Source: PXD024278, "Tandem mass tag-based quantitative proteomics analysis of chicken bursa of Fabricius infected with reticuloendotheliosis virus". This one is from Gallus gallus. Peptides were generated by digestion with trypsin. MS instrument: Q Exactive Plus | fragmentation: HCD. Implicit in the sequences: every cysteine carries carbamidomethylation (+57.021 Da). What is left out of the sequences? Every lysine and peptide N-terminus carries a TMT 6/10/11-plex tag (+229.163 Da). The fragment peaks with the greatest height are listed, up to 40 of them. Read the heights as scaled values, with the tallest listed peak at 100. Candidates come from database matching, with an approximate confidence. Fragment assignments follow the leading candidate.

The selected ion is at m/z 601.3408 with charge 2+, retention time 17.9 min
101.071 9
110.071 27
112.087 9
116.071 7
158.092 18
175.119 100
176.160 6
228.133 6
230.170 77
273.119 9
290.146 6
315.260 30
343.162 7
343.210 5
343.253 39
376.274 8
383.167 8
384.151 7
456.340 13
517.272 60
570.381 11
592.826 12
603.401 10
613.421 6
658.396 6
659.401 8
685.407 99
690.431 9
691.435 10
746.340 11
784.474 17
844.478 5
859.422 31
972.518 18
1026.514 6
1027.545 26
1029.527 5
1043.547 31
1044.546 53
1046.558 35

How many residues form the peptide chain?
It has 8 residues.

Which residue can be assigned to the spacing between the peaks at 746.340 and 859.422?
Peak-to-peak difference 113.082; matches leucine or isoleucine (L/I), residue mass 113.084.

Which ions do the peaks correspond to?
m/z 101.071: Q immonium
m/z 112.087: R-NH3 immonium
m/z 158.092: y_1-NH3
m/z 175.119: y_1
m/z 228.133: internal-LN
m/z 230.170: intact tag
m/z 273.119: y_2-NH3
m/z 290.146: y_2
m/z 315.260: a_1
m/z 343.162: internal-LND
m/z 343.253: b_1
m/z 456.340: b_2
m/z 517.272: y_4
m/z 570.381: b_3
m/z 592.826: prec-NH3 2+
m/z 685.407: b_4
m/z 746.340: y_6
m/z 784.474: b_5
m/z 859.422: y_7

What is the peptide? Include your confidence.
1) ILNDVQDR | very strong, 99%

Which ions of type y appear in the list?
y1, y2, y4, y6 and y7.

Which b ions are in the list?
b1, b2, b3, b4 and b5.